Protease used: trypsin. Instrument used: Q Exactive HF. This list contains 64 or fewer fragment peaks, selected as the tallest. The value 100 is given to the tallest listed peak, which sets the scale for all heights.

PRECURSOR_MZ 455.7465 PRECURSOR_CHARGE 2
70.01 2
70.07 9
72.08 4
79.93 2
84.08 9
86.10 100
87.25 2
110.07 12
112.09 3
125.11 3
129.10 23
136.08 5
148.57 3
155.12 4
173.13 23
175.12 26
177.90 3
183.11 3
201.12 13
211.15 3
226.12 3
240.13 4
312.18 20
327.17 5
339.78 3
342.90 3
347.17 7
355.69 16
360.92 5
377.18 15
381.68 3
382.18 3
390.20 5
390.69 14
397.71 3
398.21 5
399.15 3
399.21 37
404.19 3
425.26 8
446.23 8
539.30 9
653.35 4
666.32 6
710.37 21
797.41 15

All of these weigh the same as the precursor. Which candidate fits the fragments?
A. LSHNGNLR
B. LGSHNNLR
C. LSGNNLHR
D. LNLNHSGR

Best fit: C
Series b and y, matched ions: 6 for A, 5 for B, 11 for C and 3 for D.

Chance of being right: 0.99
Ion assignments:
86.10 → imm. L/I
399.21 → y7++
175.12 → y1
173.13 → a2
710.37 → y6
312.18 → y2
355.69 → y6++
797.41 → y7
390.69 → y7-NH3++
201.12 → b2
110.07 → imm. H
539.30 → y4
425.26 → y3
347.17 → y6-NH3++
390.20 → y7-H2O++
327.17 → y5++
653.35 → y5
240.13 → b3-H2O
183.11 → b2-H2O
112.09 → imm. R-NH3